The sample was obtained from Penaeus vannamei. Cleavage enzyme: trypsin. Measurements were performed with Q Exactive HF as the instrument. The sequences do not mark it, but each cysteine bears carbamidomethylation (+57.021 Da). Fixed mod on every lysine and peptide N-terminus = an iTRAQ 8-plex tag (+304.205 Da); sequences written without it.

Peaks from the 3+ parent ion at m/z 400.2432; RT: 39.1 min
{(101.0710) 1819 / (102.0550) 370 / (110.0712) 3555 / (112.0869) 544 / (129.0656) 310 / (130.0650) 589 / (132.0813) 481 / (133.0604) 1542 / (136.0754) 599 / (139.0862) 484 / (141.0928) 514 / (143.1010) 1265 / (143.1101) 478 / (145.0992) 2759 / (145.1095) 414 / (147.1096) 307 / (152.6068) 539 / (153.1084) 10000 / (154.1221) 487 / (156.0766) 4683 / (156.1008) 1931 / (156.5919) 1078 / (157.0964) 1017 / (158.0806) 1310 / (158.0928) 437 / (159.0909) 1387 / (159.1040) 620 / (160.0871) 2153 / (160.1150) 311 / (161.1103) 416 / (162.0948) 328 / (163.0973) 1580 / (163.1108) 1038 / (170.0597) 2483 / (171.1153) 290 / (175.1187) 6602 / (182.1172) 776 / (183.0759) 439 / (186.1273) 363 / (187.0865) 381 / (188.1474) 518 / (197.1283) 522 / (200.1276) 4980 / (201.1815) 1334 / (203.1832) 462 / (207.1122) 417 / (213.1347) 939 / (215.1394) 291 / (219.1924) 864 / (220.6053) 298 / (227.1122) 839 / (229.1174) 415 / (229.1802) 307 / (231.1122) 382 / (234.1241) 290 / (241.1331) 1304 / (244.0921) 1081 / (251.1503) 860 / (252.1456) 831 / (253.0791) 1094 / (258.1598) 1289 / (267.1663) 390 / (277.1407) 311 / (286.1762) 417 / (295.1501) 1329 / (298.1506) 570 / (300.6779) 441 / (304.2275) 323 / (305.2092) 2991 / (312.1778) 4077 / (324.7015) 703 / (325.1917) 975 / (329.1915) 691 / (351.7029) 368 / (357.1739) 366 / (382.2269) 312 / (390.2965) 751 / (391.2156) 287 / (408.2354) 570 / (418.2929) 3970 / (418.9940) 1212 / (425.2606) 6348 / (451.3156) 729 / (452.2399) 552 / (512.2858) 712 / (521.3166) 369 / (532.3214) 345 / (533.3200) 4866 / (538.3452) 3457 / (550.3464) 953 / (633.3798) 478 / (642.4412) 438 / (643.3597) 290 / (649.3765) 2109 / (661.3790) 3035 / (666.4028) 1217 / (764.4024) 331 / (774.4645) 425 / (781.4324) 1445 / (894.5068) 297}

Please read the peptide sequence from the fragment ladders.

Precursor (3+) at m/z 400.2432: neutral mass 1197.708 Da.

y ladder from the C-terminus, baseline water + proton = 19.018:
y1 175.1187: +156.1009 = R
y2 312.1778: +137.0591 = H
y3 425.2606: +113.0828 = L/I
y4 538.3452: +113.0846 = L/I
y5 666.4028: +128.0576 = Q
y6 781.4324: +115.0296 = D
End of the y ladder to MH+: 417.28 = L/I with the terminal +304.21

b series, read from the N-terminus, beginning at a proton (1.007):
b1 418.2929: +417.2856 = L/I with the terminal +304.21
b2 533.3200: +115.0271 = D
b3 661.3790: +128.0590 = Q
b4 774.4645: +113.0855 = L/I
Taking water and the last b ion from MH+ leaves 406.24 = residues left unassigned

We match the spectrum to IDQLLHR, calculated mass 1197.714 Da. The masses do not tell L from I, so that choice is not read from the ladders.

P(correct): 99%
Annotation: 175.1187 is y1+ +R | 312.1778 is y2+ +H | 156.5919 is y2++ | 425.2606 is y3+ +L | 213.1347 is y3++ | 538.3452 is y4+ +L | 666.4028 is y5+ +Q | 781.4324 is y6+ +D | 391.2156 is y6++ | 418.2929 is b1+ +I | 533.3200 is b2+ +D | 661.3790 is b3+ +Q | 774.4645 is b4+ +L | 158.0928 is y1-NH3+ | 295.1501 is y2-NH3+ | 408.2354 is y3-NH3+ | 521.3166 is y4-NH3+ | 649.3765 is y5-NH3+ | 325.1917 is y5-NH3++ | 764.4024 is y6-NH3+ | 390.2965 is a1+ | 633.3798 is a3+ | 357.1739 is internal DQL | 101.0710 is Q immonium | 110.0712 is H immonium | 112.0869 is R-NH3 immonium | 305.2092 is intact tag